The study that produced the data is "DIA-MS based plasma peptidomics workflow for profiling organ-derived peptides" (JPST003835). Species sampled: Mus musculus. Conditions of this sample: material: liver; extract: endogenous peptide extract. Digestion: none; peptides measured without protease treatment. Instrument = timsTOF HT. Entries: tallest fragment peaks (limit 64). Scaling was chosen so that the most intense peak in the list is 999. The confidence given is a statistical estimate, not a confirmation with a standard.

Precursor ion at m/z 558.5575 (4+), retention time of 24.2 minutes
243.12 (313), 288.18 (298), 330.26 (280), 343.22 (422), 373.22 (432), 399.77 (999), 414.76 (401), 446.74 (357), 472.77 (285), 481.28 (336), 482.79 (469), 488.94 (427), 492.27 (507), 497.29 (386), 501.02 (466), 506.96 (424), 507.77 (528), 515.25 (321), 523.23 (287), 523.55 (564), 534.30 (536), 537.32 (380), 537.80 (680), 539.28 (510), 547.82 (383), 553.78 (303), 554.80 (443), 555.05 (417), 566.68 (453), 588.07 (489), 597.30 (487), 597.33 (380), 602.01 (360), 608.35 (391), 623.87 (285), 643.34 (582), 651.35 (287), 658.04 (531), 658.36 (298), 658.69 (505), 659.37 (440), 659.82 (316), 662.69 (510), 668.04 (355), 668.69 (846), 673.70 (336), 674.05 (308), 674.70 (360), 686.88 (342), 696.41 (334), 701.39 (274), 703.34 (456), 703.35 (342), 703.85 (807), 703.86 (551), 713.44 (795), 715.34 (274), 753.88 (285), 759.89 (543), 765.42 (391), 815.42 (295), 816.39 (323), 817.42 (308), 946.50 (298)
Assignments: 602.01 b15+++, 659.82 y11++, 673.70 b17+++, 696.41 b6-NH3+, 703.35 y12++, 703.86 y12++ 13C, 713.44 b6+, 715.34 y6+, 759.89 y13++, 816.39 y7+
Proposed sequence: KSRDLLISTSWKTMRQSPP (0.90)
Formula: C97H163N29O29S
Calculated monoisotopic mass: 2230.1892 Da
Precursor error: +5.2 ppm
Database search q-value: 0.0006
Taxon: Mus musculus